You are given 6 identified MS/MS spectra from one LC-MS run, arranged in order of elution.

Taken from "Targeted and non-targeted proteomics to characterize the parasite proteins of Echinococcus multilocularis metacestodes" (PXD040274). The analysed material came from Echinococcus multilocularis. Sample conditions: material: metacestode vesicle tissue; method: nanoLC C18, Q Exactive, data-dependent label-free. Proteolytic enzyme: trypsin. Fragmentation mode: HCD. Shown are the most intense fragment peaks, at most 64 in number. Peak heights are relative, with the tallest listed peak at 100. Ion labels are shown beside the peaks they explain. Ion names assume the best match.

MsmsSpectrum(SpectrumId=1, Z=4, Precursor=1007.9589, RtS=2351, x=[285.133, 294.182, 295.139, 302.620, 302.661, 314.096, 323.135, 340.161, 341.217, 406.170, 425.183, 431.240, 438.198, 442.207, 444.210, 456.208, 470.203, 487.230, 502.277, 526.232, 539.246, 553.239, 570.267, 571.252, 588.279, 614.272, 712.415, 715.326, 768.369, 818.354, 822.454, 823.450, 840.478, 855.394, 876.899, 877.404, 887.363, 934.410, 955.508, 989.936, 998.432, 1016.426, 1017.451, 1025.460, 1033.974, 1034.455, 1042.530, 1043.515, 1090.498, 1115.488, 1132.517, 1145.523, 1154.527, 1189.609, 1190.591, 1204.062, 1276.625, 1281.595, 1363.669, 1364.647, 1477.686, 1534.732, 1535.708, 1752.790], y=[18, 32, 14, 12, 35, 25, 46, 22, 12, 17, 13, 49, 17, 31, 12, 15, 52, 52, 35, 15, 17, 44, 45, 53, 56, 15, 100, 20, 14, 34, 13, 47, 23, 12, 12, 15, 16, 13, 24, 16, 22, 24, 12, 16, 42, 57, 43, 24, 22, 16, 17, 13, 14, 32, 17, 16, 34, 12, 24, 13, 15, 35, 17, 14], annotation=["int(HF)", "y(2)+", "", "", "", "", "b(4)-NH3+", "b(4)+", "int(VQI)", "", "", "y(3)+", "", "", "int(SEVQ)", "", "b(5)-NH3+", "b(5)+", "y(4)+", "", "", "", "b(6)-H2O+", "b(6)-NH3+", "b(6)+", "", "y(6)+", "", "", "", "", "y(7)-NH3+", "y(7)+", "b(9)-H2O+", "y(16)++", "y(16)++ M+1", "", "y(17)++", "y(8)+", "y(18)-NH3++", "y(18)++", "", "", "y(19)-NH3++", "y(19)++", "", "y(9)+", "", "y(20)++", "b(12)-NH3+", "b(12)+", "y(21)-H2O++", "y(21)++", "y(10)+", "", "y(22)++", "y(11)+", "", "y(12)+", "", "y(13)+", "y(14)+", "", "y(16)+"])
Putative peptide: NGPAFTPSTSTASADSEVQIAQDSMGNSSFSDQPLAHFK at M+1
Est. probability: 95%
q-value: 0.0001; Residues the ladder does not order: N1-A4, P7-A12, S13-E17, S24-M25, P34-L35, F38-K39

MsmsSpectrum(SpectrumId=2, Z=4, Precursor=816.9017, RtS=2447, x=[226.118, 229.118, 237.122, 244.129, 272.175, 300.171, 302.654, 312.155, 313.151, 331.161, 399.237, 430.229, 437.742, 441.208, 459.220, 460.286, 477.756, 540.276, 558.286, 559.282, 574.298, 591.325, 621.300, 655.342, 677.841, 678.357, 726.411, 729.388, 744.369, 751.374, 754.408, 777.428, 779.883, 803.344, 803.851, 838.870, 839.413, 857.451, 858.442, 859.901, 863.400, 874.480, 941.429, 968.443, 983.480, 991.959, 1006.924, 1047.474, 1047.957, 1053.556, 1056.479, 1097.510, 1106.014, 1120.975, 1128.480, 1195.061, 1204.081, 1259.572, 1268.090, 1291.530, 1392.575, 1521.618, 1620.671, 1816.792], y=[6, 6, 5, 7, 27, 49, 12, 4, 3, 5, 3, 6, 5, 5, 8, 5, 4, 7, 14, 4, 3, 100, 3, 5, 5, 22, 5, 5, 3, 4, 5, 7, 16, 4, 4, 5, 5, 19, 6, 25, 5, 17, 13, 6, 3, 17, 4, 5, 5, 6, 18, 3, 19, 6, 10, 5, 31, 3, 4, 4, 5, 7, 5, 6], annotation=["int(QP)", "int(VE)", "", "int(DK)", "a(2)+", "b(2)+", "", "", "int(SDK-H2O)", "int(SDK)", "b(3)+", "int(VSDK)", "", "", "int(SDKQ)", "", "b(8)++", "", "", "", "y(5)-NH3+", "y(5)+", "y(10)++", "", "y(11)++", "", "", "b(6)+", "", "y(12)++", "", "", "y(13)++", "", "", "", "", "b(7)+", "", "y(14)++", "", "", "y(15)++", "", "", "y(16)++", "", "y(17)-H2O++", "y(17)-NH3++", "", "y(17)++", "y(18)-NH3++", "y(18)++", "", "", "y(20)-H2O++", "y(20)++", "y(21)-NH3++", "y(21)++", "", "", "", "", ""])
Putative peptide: LWVSDKQPVVETYC[Carbamidomethyl]GFIESYRDPYGVR at M+1
Est. probability: 99%
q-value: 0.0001; Residues the ladder does not order: L1-W2, S4-K6, E18-D22, P23-R27

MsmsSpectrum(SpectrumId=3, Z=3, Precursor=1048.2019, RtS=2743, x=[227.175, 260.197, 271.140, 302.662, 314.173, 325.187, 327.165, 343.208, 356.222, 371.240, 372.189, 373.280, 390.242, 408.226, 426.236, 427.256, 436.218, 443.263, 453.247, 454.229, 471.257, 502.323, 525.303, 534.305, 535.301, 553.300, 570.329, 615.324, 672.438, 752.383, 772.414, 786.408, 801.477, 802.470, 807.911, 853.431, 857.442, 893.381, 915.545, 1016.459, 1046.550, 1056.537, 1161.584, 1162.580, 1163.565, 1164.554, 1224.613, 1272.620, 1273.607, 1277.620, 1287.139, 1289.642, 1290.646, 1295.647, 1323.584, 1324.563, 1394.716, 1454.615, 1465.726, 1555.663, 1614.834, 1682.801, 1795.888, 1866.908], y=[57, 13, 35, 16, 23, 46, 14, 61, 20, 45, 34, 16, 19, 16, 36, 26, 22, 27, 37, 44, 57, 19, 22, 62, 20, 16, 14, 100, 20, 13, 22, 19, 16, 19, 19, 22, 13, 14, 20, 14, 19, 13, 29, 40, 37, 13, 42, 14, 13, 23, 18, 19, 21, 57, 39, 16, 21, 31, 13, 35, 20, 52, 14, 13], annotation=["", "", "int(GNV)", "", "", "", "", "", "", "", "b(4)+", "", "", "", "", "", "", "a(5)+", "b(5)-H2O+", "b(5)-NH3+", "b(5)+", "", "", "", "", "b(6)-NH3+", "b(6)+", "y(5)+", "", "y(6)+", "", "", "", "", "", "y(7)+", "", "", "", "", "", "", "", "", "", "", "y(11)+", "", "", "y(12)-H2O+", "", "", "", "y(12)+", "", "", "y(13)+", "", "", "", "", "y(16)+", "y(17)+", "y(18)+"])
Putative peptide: SLGNVVFGETSIAAIGC[Carbamidomethyl]AVAGNTVTHPNWAK at M+1
Est. probability: 90%
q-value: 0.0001; Residues the ladder does not order: S1-N4, F7-A13, G16-A18, G21-V24, P27-K31

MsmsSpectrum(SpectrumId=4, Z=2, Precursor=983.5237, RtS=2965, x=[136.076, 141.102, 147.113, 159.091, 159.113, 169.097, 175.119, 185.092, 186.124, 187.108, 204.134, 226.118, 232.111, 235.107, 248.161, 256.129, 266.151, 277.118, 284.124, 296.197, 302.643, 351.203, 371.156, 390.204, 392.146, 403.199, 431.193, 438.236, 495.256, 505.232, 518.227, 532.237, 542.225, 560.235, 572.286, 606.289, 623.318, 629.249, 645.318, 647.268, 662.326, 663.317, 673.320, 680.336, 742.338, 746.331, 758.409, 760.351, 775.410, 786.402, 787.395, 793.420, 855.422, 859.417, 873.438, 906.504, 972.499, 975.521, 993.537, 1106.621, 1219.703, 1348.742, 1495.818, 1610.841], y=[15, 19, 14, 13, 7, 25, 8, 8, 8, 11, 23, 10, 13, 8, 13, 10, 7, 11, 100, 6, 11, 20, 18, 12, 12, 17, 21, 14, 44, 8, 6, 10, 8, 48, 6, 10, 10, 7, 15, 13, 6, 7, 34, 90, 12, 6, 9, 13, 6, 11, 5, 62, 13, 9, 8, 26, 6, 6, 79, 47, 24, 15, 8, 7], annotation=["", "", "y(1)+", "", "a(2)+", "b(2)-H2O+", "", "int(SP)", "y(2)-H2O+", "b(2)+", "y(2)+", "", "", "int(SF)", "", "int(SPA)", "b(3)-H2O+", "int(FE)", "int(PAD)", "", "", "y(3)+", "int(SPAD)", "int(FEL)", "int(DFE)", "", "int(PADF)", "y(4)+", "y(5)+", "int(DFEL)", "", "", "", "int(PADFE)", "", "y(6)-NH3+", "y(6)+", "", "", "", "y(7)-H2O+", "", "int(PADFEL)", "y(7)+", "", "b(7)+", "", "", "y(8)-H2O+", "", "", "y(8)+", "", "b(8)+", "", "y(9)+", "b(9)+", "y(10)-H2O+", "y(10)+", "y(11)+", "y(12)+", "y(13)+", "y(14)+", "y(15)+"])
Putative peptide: VSPADFELLSIIGQGSFGK at M+1
Est. probability: 99%
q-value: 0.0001; Residues the ladder does not order: V1-S2, P3-A4

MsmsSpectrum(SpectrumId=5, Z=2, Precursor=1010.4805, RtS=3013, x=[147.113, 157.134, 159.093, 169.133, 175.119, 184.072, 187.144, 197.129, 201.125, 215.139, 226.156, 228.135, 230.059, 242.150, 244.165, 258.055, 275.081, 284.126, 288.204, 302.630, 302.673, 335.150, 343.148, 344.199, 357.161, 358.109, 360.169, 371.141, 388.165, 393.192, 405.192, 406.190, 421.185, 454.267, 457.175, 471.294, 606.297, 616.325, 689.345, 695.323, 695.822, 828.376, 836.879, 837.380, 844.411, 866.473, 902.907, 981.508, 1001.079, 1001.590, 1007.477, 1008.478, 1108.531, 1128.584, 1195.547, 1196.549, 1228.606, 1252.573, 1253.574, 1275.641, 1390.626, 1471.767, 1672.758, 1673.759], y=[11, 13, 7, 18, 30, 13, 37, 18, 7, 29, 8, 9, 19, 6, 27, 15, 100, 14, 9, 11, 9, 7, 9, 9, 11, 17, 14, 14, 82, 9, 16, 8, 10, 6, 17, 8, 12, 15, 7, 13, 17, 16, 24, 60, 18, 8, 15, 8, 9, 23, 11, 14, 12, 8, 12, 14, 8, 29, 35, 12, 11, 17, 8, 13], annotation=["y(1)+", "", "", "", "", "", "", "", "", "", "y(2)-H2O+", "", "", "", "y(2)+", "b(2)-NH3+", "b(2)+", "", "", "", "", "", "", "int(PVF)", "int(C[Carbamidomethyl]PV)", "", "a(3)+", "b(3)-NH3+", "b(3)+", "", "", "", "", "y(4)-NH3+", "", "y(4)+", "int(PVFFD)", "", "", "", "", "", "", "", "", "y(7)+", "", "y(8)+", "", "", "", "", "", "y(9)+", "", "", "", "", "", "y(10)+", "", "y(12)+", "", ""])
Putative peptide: C[Carbamidomethyl]NLC[Carbamidomethyl]PVFFDTFFNLPK at M+1
Est. probability: 99%
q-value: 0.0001; Residues the ladder does not order: C1-N2, P5-V6, T10-F12, N13-L14

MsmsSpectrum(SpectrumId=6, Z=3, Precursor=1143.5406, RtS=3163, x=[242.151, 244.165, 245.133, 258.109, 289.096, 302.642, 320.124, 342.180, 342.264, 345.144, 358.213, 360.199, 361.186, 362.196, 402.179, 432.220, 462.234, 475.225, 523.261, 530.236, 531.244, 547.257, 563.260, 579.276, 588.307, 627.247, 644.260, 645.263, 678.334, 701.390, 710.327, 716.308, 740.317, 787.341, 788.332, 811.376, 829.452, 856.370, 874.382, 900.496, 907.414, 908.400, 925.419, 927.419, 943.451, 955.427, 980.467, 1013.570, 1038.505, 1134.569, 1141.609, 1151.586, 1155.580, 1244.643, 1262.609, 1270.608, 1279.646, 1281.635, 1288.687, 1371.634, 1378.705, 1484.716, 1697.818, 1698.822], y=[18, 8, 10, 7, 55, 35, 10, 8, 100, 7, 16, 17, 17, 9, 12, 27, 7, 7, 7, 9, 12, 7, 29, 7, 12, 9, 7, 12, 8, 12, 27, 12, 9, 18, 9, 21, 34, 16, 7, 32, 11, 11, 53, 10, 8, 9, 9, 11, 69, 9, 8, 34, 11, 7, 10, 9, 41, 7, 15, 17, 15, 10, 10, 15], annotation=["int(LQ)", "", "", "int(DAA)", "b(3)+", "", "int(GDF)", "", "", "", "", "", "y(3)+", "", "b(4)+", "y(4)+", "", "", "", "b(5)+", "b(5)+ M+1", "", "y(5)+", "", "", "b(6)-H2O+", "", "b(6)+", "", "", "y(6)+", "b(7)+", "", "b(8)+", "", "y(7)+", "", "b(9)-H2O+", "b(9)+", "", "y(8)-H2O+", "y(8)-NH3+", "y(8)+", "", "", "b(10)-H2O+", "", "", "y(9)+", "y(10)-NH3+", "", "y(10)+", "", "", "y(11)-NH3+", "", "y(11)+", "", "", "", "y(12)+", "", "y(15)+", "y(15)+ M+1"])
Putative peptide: C[Carbamidomethyl]GALQDAASVASDAANNLGDFVQILNTFMAEGR at M+2
Est. probability: 85%
Lower-ranked matches: C[Carbamidomethyl]GALQDAASVASDAANN[Deamidated]LGDFVQILNTFMAEGR at M+1 (confidence 5%); C[Carbamidomethyl]GALQDAASVASDAAN[Deamidated]NLGDFVQILNTFMAEGR at M+1 (confidence 5%)
Deamidation and a 13C precursor both add about 1 Da.
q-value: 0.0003; Residues the ladder does not order: C1-A3, V10-L18, G19-F21, E31-R33